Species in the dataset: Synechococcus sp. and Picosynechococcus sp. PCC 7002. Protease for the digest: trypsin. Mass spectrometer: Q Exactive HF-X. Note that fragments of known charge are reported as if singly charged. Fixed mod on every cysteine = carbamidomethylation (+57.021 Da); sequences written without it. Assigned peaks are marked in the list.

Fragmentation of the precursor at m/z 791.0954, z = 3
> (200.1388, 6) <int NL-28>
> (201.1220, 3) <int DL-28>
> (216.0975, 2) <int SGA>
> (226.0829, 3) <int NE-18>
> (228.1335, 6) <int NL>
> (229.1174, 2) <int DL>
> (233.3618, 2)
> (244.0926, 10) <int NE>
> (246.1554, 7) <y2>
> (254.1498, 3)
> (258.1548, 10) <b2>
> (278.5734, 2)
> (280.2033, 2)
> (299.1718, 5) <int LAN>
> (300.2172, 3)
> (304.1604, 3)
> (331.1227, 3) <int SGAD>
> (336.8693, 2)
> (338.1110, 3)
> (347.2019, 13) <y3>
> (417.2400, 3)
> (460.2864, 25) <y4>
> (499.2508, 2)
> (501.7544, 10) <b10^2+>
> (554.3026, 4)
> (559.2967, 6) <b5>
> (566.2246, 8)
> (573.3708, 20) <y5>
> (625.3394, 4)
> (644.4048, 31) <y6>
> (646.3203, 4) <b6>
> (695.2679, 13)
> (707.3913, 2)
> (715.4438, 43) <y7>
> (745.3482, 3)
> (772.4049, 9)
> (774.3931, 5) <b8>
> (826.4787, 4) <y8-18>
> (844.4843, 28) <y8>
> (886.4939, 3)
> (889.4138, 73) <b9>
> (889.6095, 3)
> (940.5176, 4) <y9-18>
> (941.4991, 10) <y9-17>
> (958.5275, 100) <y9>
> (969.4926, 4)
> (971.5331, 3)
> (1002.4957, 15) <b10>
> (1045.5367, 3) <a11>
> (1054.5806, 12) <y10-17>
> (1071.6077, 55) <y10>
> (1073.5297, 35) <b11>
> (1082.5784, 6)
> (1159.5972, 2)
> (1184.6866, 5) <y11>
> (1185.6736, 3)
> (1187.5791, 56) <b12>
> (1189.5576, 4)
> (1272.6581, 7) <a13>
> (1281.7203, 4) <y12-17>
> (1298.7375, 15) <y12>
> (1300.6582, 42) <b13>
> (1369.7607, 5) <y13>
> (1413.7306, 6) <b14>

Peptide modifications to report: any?
No modification to report.

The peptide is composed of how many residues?
23 residues.

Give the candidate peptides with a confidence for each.
RTPGFSGADLANLINEAAILTAR (0.99)